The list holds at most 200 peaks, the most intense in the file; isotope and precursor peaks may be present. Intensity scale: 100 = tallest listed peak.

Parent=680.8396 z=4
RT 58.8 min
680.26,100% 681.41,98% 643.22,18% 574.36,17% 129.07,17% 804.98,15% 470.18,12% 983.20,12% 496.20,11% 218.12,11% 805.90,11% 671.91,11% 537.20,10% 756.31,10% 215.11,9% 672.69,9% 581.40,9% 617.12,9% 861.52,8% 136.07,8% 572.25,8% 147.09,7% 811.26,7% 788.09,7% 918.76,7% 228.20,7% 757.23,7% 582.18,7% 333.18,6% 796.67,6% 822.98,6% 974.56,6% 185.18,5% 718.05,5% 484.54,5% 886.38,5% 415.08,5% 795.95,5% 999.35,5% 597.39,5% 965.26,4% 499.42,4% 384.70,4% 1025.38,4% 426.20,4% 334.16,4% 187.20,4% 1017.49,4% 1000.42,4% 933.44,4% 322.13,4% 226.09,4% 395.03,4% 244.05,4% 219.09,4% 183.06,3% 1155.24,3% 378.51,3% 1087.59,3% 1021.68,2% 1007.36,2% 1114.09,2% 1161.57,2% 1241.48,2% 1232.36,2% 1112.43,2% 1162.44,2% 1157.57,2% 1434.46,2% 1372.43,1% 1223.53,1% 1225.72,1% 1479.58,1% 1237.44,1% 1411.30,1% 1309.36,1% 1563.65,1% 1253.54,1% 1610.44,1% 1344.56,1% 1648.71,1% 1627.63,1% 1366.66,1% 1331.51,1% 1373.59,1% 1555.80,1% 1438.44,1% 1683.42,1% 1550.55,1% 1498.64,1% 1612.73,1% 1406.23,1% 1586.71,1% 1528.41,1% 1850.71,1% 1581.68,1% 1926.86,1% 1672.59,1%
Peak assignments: 129.07: y1-H2O | 136.07: immonium Y | 147.09: y1 | 218.12: y2 | 228.20: b2 | 322.13: y5 2+ | 333.18: y3 | 496.20: y4 | 537.20: b14 3+ | 643.22: y5 | 756.31: y6 | 795.95: b14-H2O 2+ | 804.98: b14 2+ | 861.52: b15 2+ | 918.76: b16 2+ | 983.20: b17 2+ | 999.35: y8 | 1000.42: y8 isotope | 1112.43: y9 | 1223.53: y10-H2O | 1241.48: y10 | 1479.58: b13
Candidate sequences:
  INGKDSIEKEHVEEINELFYDAK, probability 99%
PTMs: none
Formula: C120H186N30O42
Cleavages seen: 11 of 22
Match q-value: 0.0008
Stretches of unproven order: I1-N2, G3-E13

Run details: Organism: Xenopus laevis. Sample details: material: egg extract; extract: biotinylated H3.3 N-terminal tail peptide pull-down, streptavidin beads. The proteins were cleaved with trypsin. For these measurements the instrument was Orbitrap Fusion and fragmentation was done by HCD. Expect fragment mass errors of up to 0.5 m/z.